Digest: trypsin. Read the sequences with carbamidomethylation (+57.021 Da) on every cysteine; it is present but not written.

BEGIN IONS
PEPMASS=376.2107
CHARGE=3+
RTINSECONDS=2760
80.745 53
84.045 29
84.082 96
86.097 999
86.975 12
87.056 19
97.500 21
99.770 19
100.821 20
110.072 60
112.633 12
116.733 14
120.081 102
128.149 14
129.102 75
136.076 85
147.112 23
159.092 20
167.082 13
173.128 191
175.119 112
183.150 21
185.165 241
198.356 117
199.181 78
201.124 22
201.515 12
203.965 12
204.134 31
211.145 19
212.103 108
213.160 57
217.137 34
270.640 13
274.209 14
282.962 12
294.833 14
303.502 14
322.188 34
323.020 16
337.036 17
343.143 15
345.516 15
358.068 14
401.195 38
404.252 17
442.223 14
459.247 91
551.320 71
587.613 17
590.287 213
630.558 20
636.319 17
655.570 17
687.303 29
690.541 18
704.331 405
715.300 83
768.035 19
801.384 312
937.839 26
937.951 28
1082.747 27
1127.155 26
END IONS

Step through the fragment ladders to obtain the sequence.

For precursor m/z 376.2107 and charge 3+: neutral mass 1125.610 Da.

y series, C-terminal residue first, counted from water plus a proton (19.018):
y1 175.119: +156.101 = R
y2 322.188: +147.069 = F
y3 459.247: +137.059 = H
y4 590.287: +131.040 = M
y5 704.331: +114.044 = N
y6 801.384: +97.053 = P
MH+ minus the last y ion: 325.23 = a stretch that the mass alone does not identify

So far the sequence reads {325.23}PNMHFR, with masses in place of the unread parts.

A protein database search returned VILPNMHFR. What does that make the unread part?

VIL weighs 325.237, for the gap of 325.23.
Calculated mass 1125.612 Da; observed 1125.610 Da.

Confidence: 99%
Peaks accounted for: 86.097 -> imm(L/I), 704.331 -> y5, 801.384 -> y6, 185.165 -> a2, 590.287 -> y4, 175.119 -> y1, 212.103 -> internal-PN, 120.081 -> imm(F), 459.247 -> y3, 110.072 -> imm(H), 213.160 -> b2, 401.195 -> y6++, 322.188 -> y2, 687.303 -> y5-NH3, 183.150 -> internal-LP-CO, 87.056 -> imm(N), 211.145 -> internal-LP, 343.143 -> internal-PNM, 442.223 -> y3-NH3